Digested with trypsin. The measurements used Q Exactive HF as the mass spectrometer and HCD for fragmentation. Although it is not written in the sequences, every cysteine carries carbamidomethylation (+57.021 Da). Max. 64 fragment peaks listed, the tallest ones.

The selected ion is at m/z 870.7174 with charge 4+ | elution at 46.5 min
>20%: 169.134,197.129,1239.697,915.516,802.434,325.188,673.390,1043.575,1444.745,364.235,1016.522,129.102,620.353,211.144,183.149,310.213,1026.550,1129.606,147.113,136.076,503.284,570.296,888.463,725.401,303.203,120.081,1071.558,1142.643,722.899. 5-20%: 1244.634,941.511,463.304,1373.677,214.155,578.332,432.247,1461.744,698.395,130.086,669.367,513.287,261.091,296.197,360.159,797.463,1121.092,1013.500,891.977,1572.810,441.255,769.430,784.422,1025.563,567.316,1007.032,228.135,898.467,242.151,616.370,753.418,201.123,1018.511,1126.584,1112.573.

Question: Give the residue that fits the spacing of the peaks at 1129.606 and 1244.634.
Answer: The match is aspartate (D): gap 115.028, residue mass 115.027.

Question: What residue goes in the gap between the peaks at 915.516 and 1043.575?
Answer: The gap comes to 128.059. The residue that fits is glutamine (Q), residue mass 128.059.

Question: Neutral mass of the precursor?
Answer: It comes to 3478.840 Da, via (m/z − 1.00728) × 4.

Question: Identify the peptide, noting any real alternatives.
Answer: {"ILHVDFYQIDEAKPIVMEVPVQLEGLAEGVK": "almost certain"}

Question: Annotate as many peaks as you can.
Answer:
m/z 147.113: y1
m/z 303.203: y3
m/z 432.247: y4
m/z 503.284: y5
m/z 616.370: y6
m/z 673.390: y7
m/z 802.434: y8
m/z 915.516: y9
m/z 1043.575: y10
m/z 1142.643: y11
m/z 1239.697: y12
m/z 620.353: y12²⁺
m/z 784.422: y22³⁺
m/z 364.235: b3
m/z 463.304: b4
m/z 578.332: b5
m/z 725.401: b6
m/z 888.463: b7
m/z 1016.522: b8
m/z 1129.606: b9
m/z 1244.634: b10
m/z 1373.677: b11
m/z 1572.810: b13
m/z 891.977: b15²⁺
m/z 941.511: b16²⁺
m/z 1007.032: b17²⁺
m/z 1071.558: b18²⁺
m/z 1121.092: b19²⁺
m/z 129.102: y1-H2O
m/z 130.086: y1-NH3
m/z 1025.563: y10-H2O
m/z 1026.550: y10-NH3
m/z 513.287: y10-H2O²⁺
m/z 1112.573: b9-NH3
m/z 169.134: int VP-CO
m/z 183.149: int PI-CO
m/z 197.129: int VP
m/z 211.144: int PI
m/z 214.155: int QI-CO
m/z 228.135: int VQ
m/z 242.151: int QI
m/z 261.091: int ME
m/z 296.197: int VPV
m/z 310.213: int PIV
m/z 325.188: int PVQ
m/z 360.159: int VME
m/z 441.255: int PIVM
m/z 567.316: int PVQLE
m/z 570.296: int PIVME
m/z 669.367: int PIVMEV
m/z 120.081: immonium F
m/z 136.076: immonium Y

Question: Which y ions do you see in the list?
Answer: y1, y3, y4, y5, y6, y7, y8, y9, y10, y11, y12 and y22.

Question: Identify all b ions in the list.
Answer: b3, b4, b5, b6, b7, b8, b9, b10, b11, b13, b15, b16, b17, b18 and b19.

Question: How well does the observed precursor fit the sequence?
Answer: The calculated m/z is 870.7178, so the error is -0.5 ppm.